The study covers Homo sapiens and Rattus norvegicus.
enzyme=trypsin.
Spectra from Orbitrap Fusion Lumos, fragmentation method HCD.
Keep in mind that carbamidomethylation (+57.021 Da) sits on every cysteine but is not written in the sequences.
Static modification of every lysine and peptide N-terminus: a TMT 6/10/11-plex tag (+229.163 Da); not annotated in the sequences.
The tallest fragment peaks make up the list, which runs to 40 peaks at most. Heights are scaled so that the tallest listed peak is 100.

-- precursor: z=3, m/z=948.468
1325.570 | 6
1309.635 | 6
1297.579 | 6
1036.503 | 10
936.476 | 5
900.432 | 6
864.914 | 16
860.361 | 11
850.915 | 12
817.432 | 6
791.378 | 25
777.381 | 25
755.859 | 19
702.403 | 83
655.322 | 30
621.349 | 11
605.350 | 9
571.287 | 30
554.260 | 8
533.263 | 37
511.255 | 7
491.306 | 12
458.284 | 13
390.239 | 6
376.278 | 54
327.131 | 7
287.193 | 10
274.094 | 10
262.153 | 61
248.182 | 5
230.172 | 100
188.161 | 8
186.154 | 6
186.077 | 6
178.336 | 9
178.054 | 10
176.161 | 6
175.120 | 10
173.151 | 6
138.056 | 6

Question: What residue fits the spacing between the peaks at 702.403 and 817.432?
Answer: Gap 115.029: aspartate (D), residue mass 115.027.

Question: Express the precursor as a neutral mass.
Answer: The value is 2842.382 Da, the product of (m/z − 1.00728) and 3.

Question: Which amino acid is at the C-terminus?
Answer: K, that is, lysine.

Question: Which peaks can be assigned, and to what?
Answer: 376.278 [y1], 491.306 [y2], 605.350 [y3], 702.403 [y4], 817.432 [y5], 287.193 [b1], 533.263 [b3], 1309.635 [b8], 655.322 [b8^2], 755.859 [b11^2], 791.378 [b12^2], 864.914 [b13^2], 900.432 [b14^2], 390.239 [a2], 327.131 [DPN internal], 230.172 [tag ion]

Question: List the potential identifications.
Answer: GMDSCKGDSGGAFAVQDPNDK
Posterior probability: 99%

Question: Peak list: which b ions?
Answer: b1, b3, b8, b11, b12, b13 and b14.

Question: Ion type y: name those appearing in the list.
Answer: y1, y2, y3, y4 and y5.